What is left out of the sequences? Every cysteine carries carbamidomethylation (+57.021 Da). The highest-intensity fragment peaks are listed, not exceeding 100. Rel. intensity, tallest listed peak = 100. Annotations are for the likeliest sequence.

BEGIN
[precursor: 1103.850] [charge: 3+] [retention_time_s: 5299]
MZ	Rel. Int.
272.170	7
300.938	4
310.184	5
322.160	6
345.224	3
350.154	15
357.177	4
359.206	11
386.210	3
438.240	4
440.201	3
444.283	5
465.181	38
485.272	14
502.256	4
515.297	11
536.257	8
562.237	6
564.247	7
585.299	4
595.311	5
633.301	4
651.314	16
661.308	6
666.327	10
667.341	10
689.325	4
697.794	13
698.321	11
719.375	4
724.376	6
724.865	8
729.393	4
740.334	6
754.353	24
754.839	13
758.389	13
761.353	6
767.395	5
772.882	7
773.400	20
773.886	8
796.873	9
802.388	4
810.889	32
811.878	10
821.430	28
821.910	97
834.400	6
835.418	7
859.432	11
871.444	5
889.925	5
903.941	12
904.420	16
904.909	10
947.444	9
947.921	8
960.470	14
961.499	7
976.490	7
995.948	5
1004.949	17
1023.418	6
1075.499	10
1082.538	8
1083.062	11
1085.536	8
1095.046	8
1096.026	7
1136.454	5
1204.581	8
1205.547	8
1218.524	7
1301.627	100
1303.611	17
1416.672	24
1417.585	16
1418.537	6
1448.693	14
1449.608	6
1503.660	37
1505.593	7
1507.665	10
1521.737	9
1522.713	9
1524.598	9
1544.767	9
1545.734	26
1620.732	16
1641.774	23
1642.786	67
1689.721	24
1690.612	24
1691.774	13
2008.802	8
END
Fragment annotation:
y2 +PR 272.170
y3 +S 359.206
y5 +GV 515.297
y7 +GW 758.389
y8 +T 859.432
y10 +DT 1075.499
y11 +E 1204.581
y12 +P 1301.627
y12 2+ 651.314
y14 +SD 1503.660
y15 +W 1689.721
b3 +KQE 386.210
b4 +V 485.272
b6 +PH 719.375
b7 +D 834.400
b12 2+ 697.794
b13 +L 1507.665
b14 +L 1620.732
b14 2+ 810.889
b16 2+ +WS 947.444
b17 2+ +D 1004.949
b17-H2O 2+ 995.948
b25-H2O 2+ 1417.585
internal-QEV 357.177
Candidate: KQEVPHDGPMCDLLWSDPEDTTGWGVSPR
Est. probability: 99%
Elemental formula: C143H213N39O48S2 | Monoisotopic mass: 3308.4867 Da | Intensity explained: 32% | Cleavages seen: 17 of 28 | Species: Homo sapiens

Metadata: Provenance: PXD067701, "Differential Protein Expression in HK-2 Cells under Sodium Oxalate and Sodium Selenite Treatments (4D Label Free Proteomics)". In terms of species, the sample is from Homo sapiens. Peptides were produced with trypsin as the protease. The mass spectrometer used was Q Exactive, with HCD as the fragmentation method.